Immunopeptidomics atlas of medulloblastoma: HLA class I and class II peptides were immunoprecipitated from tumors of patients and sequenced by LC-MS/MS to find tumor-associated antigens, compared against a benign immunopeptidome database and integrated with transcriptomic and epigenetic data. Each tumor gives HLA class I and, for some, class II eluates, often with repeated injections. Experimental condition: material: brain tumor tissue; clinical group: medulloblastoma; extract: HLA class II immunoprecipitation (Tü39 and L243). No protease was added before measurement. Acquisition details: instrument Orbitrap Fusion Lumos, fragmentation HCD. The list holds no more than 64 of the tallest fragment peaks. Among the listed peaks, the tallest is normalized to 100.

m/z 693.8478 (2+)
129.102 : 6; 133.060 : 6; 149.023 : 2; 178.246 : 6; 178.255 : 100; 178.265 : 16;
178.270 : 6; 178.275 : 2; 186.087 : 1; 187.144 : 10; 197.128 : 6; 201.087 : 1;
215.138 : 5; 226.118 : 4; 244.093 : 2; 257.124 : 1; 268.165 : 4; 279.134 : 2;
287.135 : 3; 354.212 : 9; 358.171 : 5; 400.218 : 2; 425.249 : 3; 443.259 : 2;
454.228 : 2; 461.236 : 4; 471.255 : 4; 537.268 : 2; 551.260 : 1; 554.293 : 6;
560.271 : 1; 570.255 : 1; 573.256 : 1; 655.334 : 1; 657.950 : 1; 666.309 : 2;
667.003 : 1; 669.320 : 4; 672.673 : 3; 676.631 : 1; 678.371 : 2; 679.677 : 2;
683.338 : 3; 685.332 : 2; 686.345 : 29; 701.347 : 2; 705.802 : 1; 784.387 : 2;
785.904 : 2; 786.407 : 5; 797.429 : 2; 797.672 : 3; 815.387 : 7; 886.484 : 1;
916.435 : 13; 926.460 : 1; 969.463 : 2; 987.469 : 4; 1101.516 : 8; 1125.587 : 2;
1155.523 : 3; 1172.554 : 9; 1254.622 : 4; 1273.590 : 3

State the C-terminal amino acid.
Asparagine (N)

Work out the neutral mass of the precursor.
The m/z less the proton mass (1.00728), all multiplied by 2, is 1385.681 Da.

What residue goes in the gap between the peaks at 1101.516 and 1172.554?
The observed gap, 71.038, agrees with the residue mass of alanine (A), 71.037.

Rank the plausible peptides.
ITANATEPQKAEN (very strong)

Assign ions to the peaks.
y1 at 133.060, int. AN at 186.087, a2 at 187.144, b2-H2O at 197.128, int. AE at 201.087, b2 at 215.138, int. PQ at 226.118, y2-H2O at 244.093, int. ANA at 257.124, b3-H2O at 268.165, int. TAN at 287.135, int. PQK at 354.212, int. TANA at 358.171, b4 at 400.218, int. PQKA at 425.249, a5 at 443.259, b5-NH3 at 454.228, y4 at 461.236, b5 at 471.255, y10(2+) at 551.260, b6-H2O at 554.293, y6-NH3 at 669.320, b7-H2O at 683.338, prec-NH3(2+) at 685.332, y6 at 686.345, b7 at 701.347, y7 at 815.387, y8 at 916.435, b9 at 926.460, y9-H2O at 969.463, y9 at 987.469, y10 at 1101.516, b11 at 1125.587, y11-NH3 at 1155.523, y11 at 1172.554, b12 at 1254.622, y12 at 1273.590